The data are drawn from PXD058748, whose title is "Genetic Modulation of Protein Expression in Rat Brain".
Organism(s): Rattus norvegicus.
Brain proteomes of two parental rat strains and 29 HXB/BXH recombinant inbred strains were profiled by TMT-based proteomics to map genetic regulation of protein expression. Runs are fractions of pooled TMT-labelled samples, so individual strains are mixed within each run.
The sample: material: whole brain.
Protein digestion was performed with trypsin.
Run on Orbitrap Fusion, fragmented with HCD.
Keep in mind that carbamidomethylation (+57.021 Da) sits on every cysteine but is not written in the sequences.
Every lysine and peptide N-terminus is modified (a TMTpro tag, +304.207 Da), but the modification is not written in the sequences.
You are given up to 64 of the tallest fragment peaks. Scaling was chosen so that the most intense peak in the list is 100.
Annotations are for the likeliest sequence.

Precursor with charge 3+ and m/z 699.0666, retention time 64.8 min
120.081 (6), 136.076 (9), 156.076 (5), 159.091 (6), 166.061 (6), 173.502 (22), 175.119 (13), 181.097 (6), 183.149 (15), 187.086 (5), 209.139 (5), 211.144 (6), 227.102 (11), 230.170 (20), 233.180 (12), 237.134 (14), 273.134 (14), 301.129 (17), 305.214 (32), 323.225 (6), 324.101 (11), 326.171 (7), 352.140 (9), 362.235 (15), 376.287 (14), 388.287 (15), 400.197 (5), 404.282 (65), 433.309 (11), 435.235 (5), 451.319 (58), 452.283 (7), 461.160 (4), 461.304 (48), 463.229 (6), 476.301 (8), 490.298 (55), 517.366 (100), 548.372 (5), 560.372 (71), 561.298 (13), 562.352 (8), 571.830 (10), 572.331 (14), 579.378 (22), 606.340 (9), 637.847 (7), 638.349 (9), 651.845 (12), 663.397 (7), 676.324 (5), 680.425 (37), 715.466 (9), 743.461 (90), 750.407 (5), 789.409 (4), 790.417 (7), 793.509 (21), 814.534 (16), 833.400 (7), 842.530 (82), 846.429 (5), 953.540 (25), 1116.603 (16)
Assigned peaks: 136.076 [Imm-Y] | 183.149 [internal LP-28] | 209.139 [internal VH-28] | 211.144 [internal LP] | 227.102 [internal PE] | 237.134 [internal VH] | 273.134 [internal HY-28] | 301.129 [internal HY] | 305.214 [cleaved tag] | 324.101 [internal YC] | 326.171 [internal PEV] | 376.287 [a1] | 400.197 [internal VHY] | 404.282 [b1] | 433.309 [y1-18] | 451.319 [y1] | 461.160 [internal HYC] | 463.229 [internal PEVH] | 490.298 [b6^2] | 517.366 [b2] | 562.352 [y2-17] | 571.830 [b7^2] | 572.331 [b7^2 M+1] | 579.378 [y2] | 651.845 [b8^2] | 663.397 [y3-17] | 680.425 [y3] | 715.466 [a4] | 743.461 [b4] | 793.509 [y4] | 814.534 [a5] | 842.530 [b5] | 953.540 [y5] | 1116.603 [y6]
Interpretation: VLPEVHYCLTQK (99%)
Molecular formula: C83[13C]14H157N19[15N]4O25S; Intensity explained: 70%; Bond coverage: 10 of 11; Measured neutral mass: 2094.178 Da; Order taken from the database: P3-E4